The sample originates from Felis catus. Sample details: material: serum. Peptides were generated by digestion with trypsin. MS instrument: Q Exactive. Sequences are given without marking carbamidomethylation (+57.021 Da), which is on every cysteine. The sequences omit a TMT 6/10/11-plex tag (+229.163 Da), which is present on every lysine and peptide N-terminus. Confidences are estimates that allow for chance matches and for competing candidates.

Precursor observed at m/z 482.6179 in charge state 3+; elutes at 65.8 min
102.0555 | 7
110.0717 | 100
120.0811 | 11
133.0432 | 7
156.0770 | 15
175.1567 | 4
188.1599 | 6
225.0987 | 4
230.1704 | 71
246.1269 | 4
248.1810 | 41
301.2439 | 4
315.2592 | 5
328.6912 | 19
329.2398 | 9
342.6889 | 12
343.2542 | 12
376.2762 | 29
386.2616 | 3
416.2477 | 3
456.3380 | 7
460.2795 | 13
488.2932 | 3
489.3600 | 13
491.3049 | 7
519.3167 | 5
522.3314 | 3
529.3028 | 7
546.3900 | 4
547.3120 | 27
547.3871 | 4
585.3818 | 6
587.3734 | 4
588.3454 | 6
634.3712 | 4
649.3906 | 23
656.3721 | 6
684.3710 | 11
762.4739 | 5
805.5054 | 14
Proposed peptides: {"VMSHICLK": "99%"}
Chemical formula: C58[13C]8H114N14[15N]2O15S2 | Theoretical neutral mass: 1444.8300 Da | Error: +1.3 ppm | Explained intensity: 64% | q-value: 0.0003 | Protein: Albumin domain-containing protein (AFM, A0ABI7XFI2) | Residues: 284-291 | Measured neutral mass: 1444.832 Da | Stretches of unproven order: none
Peak annotations: {"376.2762": "y1 +K", "489.3600": "y2 +L", "649.3906": "y3 +C", "762.4739": "y4 +I", "329.2398": "b1 +V", "460.2795": "b2 +M", "547.3120": "b3 +S", "684.3710": "b4 +H", "342.6889": "b4++", "529.3028": "b3-H2O", "301.2439": "a1", "519.3167": "a3", "656.3721": "a4", "225.0987": "int. SH", "110.0717": "imm(H)", "133.0432": "imm(C(cam))", "230.1704": "intact tag"}